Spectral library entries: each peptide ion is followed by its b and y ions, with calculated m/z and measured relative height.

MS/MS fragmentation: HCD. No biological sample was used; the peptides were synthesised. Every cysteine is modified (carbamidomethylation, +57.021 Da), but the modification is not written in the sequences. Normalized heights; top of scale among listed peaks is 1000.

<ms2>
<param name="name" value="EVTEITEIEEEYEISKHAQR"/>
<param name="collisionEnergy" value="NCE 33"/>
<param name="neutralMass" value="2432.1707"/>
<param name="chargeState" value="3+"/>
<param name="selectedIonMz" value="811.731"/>
<ms2>
  <ion moz="931.450" int="1000" assignment="y15^2"/>
  <ion moz="511.274" int="910" assignment="y4"/>
  <ion moz="726.401" int="850" assignment="y6"/>
  <ion moz="839.485" int="660" assignment="y7"/>
  <ion moz="1131.591" int="620" assignment="y9"/>
  <ion moz="229.118" int="560" assignment="b2"/>
  <ion moz="1518.718" int="560" assignment="y12"/>
  <ion moz="816.405" int="490" assignment="y13^2"/>
  <ion moz="968.527" int="490" assignment="y8"/>
  <ion moz="987.992" int="490" assignment="y16^2"/>
  <ion moz="374.215" int="480" assignment="y3"/>
  <ion moz="1389.676" int="450" assignment="y11"/>
  <ion moz="759.863" int="440" assignment="y12^2"/>
  <ion moz="1260.633" int="420" assignment="y10"/>
  <ion moz="175.119" int="380" assignment="y1"/>
  <ion moz="880.926" int="370" assignment="y14^2"/>
  <ion moz="1103.037" int="330" assignment="y18^2"/>
  <ion moz="459.209" int="300" assignment="b4"/>
  <ion moz="639.369" int="250" assignment="y5"/>
  <ion moz="695.341" int="250" assignment="y11^2"/>
  <ion moz="330.166" int="230" assignment="b3"/>
  <ion moz="1052.513" int="230" assignment="y17^2"/>
  <ion moz="303.178" int="150" assignment="y2"/>
  <ion moz="1631.802" int="150" assignment="y13"/>
  <ion moz="630.820" int="120" assignment="y10^2"/>
  <ion moz="572.293" int="90" assignment="b5"/>
</ms2>
</ms2>

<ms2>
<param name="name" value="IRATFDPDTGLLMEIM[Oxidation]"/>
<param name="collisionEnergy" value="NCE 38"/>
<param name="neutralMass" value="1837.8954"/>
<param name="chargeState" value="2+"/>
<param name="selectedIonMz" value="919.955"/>
<ms2>
  <ion moz="704.373" int="1000" assignment="b6"/>
  <ion moz="166.053" int="690" assignment="y1"/>
  <ion moz="279.137" int="350" assignment="y2"/>
  <ion moz="1074.521" int="210" assignment="b10"/>
  <ion moz="1187.605" int="200" assignment="b11"/>
  <ion moz="916.452" int="140" assignment="b8"/>
  <ion moz="1300.690" int="80" assignment="b12"/>
  <ion moz="594.306" int="50" assignment="b11^2"/>
  <ion moz="1560.773" int="50" assignment="b14"/>
  <ion moz="537.764" int="40" assignment="b10^2"/>
  <ion moz="270.192" int="30" assignment="b2"/>
  <ion moz="589.346" int="30" assignment="b5"/>
  <ion moz="1431.730" int="30" assignment="b13"/>
  <ion moz="442.277" int="20" assignment="b4"/>
  <ion moz="509.254" int="20" assignment="b9^2"/>
  <ion moz="539.220" int="20" assignment="y4"/>
  <ion moz="1017.500" int="20" assignment="b9"/>
  <ion moz="341.230" int="10" assignment="b3"/>
  <ion moz="650.848" int="10" assignment="b12^2"/>
</ms2>
</ms2>

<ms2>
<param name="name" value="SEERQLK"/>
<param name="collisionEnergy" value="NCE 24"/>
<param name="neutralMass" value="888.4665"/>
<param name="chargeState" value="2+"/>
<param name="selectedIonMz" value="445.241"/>
<ms2>
  <ion moz="337.203" int="1000" assignment="y5^2"/>
  <ion moz="147.113" int="870" assignment="y1"/>
  <ion moz="743.368" int="840" assignment="b6"/>
  <ion moz="217.082" int="440" assignment="b2"/>
  <ion moz="630.284" int="350" assignment="b5"/>
  <ion moz="673.399" int="300" assignment="y5"/>
  <ion moz="544.357" int="290" assignment="y4"/>
  <ion moz="315.646" int="180" assignment="b5^2"/>
  <ion moz="502.226" int="170" assignment="b4"/>
  <ion moz="401.725" int="120" assignment="y6^2"/>
  <ion moz="260.197" int="100" assignment="y2"/>
  <ion moz="346.124" int="80" assignment="b3"/>
  <ion moz="372.188" int="80" assignment="b6^2"/>
  <ion moz="272.682" int="70" assignment="y4^2"/>
</ms2>
</ms2>

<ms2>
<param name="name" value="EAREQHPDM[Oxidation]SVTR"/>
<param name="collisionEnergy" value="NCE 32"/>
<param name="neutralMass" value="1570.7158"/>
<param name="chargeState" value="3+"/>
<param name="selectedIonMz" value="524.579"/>
<ms2>
  <ion moz="411.195" int="1000" assignment="y7^2"/>
  <ion moz="751.348" int="926" assignment="b6"/>
  <ion moz="614.289" int="296" assignment="b5"/>
  <ion moz="482.218" int="278" assignment="b8^2"/>
  <ion moz="821.382" int="278" assignment="y7"/>
  <ion moz="376.178" int="259" assignment="b6^2"/>
  <ion moz="724.329" int="259" assignment="y6"/>
  <ion moz="609.302" int="148" assignment="y5"/>
  <ion moz="462.267" int="130" assignment="y4"/>
  <ion moz="486.231" int="93" assignment="b4"/>
  <ion moz="175.119" int="74" assignment="y1"/>
  <ion moz="375.235" int="56" assignment="y3"/>
  <ion moz="479.724" int="37" assignment="y8^2"/>
  <ion moz="599.251" int="37" assignment="b10^2"/>
  <ion moz="276.167" int="19" assignment="y2"/>
</ms2>
</ms2>

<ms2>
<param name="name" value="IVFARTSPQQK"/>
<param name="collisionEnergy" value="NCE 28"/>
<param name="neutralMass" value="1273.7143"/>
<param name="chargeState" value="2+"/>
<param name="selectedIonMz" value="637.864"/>
<ms2>
  <ion moz="213.160" int="1000" assignment="b2"/>
  <ion moz="1000.557" int="1000" assignment="b9"/>
  <ion moz="1062.569" int="980" assignment="y9"/>
  <ion moz="531.788" int="960" assignment="y9^2"/>
  <ion moz="775.446" int="800" assignment="b7"/>
  <ion moz="581.322" int="660" assignment="y10^2"/>
  <ion moz="500.283" int="570" assignment="y4"/>
  <ion moz="147.113" int="560" assignment="y1"/>
  <ion moz="1128.616" int="530" assignment="b10"/>
  <ion moz="275.171" int="520" assignment="y2"/>
  <ion moz="915.501" int="200" assignment="y8"/>
  <ion moz="688.362" int="170" assignment="y6"/>
  <ion moz="587.366" int="140" assignment="b5"/>
  <ion moz="564.812" int="130" assignment="b10^2"/>
  <ion moz="360.228" int="110" assignment="b3"/>
  <ion moz="1161.637" int="100" assignment="y10"/>
  <ion moz="844.464" int="90" assignment="y7"/>
  <ion moz="500.782" int="80" assignment="b9^2"/>
  <ion moz="403.230" int="60" assignment="y3"/>
  <ion moz="458.254" int="50" assignment="y8^2"/>
  <ion moz="388.227" int="40" assignment="b7^2"/>
</ms2>
</ms2>

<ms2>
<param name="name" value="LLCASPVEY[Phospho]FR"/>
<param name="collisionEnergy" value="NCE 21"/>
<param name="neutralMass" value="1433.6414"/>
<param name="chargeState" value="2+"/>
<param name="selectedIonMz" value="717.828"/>
<ms2>
  <ion moz="604.744" int="1000" assignment="y9^2"/>
  <ion moz="890.381" int="870" assignment="y6"/>
  <ion moz="977.413" int="500" assignment="y7"/>
  <ion moz="545.275" int="310" assignment="b5"/>
  <ion moz="1048.450" int="310" assignment="y8"/>
  <ion moz="387.206" int="290" assignment="b3"/>
  <ion moz="458.243" int="210" assignment="b4"/>
  <ion moz="1208.481" int="160" assignment="y9"/>
  <ion moz="227.175" int="120" assignment="b2"/>
  <ion moz="661.286" int="120" assignment="y10^2"/>
  <ion moz="694.260" int="80" assignment="y4"/>
  <ion moz="565.217" int="60" assignment="y3"/>
  <ion moz="175.119" int="30" assignment="y1"/>
  <ion moz="322.187" int="30" assignment="y2"/>
  <ion moz="741.396" int="30" assignment="b7"/>
  <ion moz="445.694" int="20" assignment="y6^2"/>
  <ion moz="793.328" int="20" assignment="y5"/>
  <ion moz="870.439" int="20" assignment="b8"/>
</ms2>
</ms2>